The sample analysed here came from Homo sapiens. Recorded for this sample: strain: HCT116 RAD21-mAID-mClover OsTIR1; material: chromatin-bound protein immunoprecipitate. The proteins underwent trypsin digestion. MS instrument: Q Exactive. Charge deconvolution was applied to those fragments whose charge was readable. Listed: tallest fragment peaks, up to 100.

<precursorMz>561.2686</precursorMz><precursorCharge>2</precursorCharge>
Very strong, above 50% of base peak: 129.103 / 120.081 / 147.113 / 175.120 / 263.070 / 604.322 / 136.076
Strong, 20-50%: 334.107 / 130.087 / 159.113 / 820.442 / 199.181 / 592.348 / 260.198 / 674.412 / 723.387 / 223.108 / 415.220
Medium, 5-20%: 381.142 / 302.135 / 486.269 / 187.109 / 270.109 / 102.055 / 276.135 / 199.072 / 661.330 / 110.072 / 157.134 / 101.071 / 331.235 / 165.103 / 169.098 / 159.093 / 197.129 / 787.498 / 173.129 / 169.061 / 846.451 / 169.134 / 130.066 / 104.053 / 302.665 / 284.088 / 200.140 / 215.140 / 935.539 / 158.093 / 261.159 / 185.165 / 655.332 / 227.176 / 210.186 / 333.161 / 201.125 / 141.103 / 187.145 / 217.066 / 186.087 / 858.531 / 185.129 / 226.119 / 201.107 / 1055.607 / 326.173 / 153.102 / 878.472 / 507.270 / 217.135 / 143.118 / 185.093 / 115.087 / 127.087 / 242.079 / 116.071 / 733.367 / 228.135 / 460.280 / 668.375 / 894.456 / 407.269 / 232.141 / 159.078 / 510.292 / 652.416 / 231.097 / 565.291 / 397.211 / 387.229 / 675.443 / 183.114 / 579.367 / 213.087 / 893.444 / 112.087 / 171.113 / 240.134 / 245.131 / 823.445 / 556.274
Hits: {"EGDPMANFIK": 0.99}
Modified residues: none
Elemental formula: C49H76N12O16S
Monoisotopic mass: 1120.5223 Da
Error: +0.3 ppm
Share of listed intensity explained: 31%
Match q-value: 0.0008
From protein: BUD13 homolog (BUD13, Q9BRD0)
Organism: Homo sapiens
Measured neutral mass: 1120.523 Da
Residues whose order the peaks leave open: E1-D3, A6-N7
Fragment annotation:
m/z 147.113: y(1)
m/z 260.198: y(2)
m/z 407.269: y(3)
m/z 592.348: y(5)
m/z 723.387: y(6)
m/z 820.442: y(7)
m/z 129.103: y(1)-H2O
m/z 130.087: y(1)-NH3
m/z 169.061: b(2)-H2O
m/z 284.088: b(3)-H2O
m/z 381.142: b(4)-H2O
m/z 102.055: a(1)
m/z 159.078: a(2)
m/z 270.109: int GDP
m/z 104.053: immonium M
m/z 120.081: immonium F